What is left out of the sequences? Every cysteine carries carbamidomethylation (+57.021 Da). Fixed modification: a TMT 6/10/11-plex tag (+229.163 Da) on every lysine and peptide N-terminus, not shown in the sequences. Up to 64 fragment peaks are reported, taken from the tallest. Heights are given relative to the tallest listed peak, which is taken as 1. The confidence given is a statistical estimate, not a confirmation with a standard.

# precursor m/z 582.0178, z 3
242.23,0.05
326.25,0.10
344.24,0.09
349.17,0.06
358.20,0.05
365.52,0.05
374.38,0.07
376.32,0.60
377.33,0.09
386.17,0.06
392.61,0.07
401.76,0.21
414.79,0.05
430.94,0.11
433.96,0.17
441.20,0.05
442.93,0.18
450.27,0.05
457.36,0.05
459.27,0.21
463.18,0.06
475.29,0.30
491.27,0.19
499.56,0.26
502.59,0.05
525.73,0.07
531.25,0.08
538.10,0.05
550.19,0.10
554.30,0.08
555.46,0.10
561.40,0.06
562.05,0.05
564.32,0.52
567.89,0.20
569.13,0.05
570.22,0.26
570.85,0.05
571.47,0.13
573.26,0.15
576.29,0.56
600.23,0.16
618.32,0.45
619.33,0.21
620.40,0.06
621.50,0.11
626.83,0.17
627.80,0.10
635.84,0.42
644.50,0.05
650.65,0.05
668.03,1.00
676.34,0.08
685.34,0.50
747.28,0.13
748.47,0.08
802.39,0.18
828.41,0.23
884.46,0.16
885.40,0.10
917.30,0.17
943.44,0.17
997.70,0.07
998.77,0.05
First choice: VLQNSILQQDK
ID confidence: near certain, 99%
Monoisotopic mass: 1743.0296 Da | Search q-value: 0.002 | Precursor neutral mass: 1743.032 Da | Order not shown by the fragments: V1-Q3
Fragment matches:
| m/z | ion |
|---|---|
| 358.20 | y1-18 |
| 374.38 | y4^2+ |
| 376.32 | y1 |
| 377.33 | y1 isotope |
| 386.17 | b5^2+ |
| 430.94 | y5^2+ |
| 433.96 | b6-18^2+ |
| 442.93 | b6^2+ |
| 491.27 | y2 |
| 499.56 | b7^2+ |
| 531.25 | y7^2+ |
| 554.30 | b8-18^2+ |
| 570.22 | b3 |
| 576.29 | precursor-18^3+ |
| 618.32 | b9-18^2+ |
| 685.34 | b10^2+ |
| 747.28 | y4 |
| 748.47 | y4 isotope |
| 884.46 | b6 |
| 885.40 | b6 isotope |
| 997.70 | b7 |
| 998.77 | b7 isotope |

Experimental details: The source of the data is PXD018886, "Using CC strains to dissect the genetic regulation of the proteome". The specimen is from Mus musculus. The sample: material: liver; strain: Collaborative Cross inbred strains (mixed); mixed: 10 Collaborative Cross mice of both sexes plus pooled reference channel. The proteins had been digested by trypsin. Instrument = Orbitrap Fusion Lumos; fragmentation = CID. MS2 resolution: low (0.5 m/z tolerance).